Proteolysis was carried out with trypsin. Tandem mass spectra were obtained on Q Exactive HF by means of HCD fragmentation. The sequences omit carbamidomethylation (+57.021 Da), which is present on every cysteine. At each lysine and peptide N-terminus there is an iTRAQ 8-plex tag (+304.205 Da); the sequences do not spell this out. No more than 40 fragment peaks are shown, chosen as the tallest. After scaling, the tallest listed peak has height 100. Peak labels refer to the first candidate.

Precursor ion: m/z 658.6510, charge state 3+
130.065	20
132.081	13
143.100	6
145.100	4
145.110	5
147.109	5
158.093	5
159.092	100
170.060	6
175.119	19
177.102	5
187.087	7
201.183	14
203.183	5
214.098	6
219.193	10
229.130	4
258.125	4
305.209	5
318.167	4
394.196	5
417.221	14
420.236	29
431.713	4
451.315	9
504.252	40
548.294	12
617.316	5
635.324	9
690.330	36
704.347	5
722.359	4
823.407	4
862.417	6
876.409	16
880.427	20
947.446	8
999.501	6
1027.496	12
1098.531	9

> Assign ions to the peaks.
175.119 -> y1 +R | 417.221 -> y4 +GNA | 504.252 -> y5 +S | 690.330 -> y6 +W | 876.409 -> y7 +W | 947.446 -> y8 +A | 420.236 -> b1 +D | 548.294 -> b2 +Q | 635.324 -> b3 +S | 722.359 -> b4 +S | 823.407 -> b5 +T | 880.427 -> b6 +G | 1027.496 -> b7 +F | 1098.531 -> b8 +A | 158.093 -> y1-NH3 | 229.130 -> y2-NH3 | 617.316 -> b3-H2O | 704.347 -> b4-H2O | 862.417 -> b6-H2O | 999.501 -> a7 | 258.125 -> AW internal | 159.092 -> immonium W | 305.209 -> whole tag

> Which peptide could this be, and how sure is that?
DQSSTGFAWWSGNAR [0.99]

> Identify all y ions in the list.
y1, y4, y5, y6, y7 and y8.